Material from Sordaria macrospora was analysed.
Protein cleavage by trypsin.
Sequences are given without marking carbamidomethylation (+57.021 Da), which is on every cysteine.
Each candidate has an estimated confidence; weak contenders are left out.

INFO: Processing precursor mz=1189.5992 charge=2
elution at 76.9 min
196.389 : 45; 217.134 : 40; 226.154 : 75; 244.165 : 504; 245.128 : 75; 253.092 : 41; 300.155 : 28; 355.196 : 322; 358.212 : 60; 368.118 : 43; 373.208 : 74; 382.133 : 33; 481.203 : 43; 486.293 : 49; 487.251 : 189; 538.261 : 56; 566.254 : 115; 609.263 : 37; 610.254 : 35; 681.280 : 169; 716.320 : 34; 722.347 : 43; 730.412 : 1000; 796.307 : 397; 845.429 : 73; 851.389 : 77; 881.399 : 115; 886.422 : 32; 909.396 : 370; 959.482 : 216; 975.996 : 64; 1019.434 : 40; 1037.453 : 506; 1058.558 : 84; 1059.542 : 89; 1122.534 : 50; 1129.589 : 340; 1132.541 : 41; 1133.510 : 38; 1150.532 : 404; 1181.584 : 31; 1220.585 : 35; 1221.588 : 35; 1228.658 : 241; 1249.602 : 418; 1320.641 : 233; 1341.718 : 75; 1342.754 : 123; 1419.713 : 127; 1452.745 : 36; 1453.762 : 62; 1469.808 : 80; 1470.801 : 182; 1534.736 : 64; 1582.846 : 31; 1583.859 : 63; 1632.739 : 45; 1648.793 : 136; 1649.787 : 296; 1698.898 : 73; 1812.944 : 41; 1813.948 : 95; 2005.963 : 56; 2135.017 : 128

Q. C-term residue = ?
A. Lysine, written K.

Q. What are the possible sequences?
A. N[Deamidated]AIEHDDIQIVAVNDPFIEPK
Match probability: 0.99
Close rivals: -

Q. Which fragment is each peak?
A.
- y(2), 244.165
- y(3), 373.208
- y(4), 486.293
- y(6), 730.412
- y(7), 845.429
- y(8), 959.482
- y(9), 1058.558
- y(10), 1129.589
- y(11), 1228.658
- y(12), 1341.718
- y(13), 1469.808
- y(16), 1812.944
- b(3), 300.155
- b(5), 566.254
- b(6), 681.280
- b(7), 796.307
- b(8), 909.396
- b(9), 1037.453
- b(10), 1150.532
- b(11), 1249.602
- b(12), 1320.641
- b(13), 1419.713
- b(15), 1648.793
- b(18), 2005.963
- b(19), 2135.017
- y(2)-H2O, 226.154
- y(3)-H2O, 355.196
- y(13)-NH3, 1452.745
- b(9)-H2O, 1019.434
- b(10)-H2O, 1132.541
- b(10)-NH3, 1133.510
- a(5), 538.261
- a(8), 881.399
- a(10), 1122.534
- internal-PF-CO, 217.134
- internal-PF, 245.128
- internal-HD, 253.092
- internal-PFI, 358.212
- internal-HDD, 368.118
- internal-EHD, 382.133
- internal-HDDI, 481.203
- internal-PFIE, 487.251

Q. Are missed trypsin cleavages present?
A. No, none.

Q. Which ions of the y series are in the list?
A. y2, y3, y4, y6, y7, y8, y9, y10, y11, y12, y13 and y16.

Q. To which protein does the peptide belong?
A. Glyceraldehyde-3-phosphate dehydrogenase (GPD, Q8WZN0), residues 20 to 40.